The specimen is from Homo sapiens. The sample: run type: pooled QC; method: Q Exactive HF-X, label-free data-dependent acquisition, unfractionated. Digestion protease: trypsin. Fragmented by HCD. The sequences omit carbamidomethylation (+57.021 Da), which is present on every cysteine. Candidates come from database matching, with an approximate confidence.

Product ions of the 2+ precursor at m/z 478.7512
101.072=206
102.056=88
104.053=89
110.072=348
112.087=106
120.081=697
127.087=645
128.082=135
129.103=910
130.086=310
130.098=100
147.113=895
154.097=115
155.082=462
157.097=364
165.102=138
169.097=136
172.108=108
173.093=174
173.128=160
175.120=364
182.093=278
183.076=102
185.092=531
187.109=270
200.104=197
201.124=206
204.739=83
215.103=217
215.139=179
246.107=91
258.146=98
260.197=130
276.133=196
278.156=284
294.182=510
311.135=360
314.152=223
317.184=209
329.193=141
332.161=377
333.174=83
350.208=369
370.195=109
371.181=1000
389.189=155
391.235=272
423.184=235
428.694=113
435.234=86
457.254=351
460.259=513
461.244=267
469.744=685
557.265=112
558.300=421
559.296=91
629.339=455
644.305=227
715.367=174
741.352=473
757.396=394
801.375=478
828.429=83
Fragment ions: y1 175.120; y3 329.193; y5 457.254; y6 558.300; y7 629.339; y8 757.396; y9 828.429; b2 200.104; b6 557.265; y8-H2O^2 370.195; b2-H2O 182.093; b2-NH3 183.076; b3-NH3 311.135; a1 101.072; a2 172.108; precursor-H2O^2 469.744; imm(R-NH3) 112.087
Candidate sequences:
1) QAQATGAGPR: 0.99
Molecular formula: C38H65N15O14 | Theoretical neutral mass: 955.4835 Da | Mass error: +4.5 ppm | Intensity explained: 24% | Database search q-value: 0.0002 | Protein: Striated muscle preferentially expressed protein kinase (SPEG, Q15772) | Location: 214-223 | Neutral mass: 955.488 Da | Residues the ladder does not order: G8-P9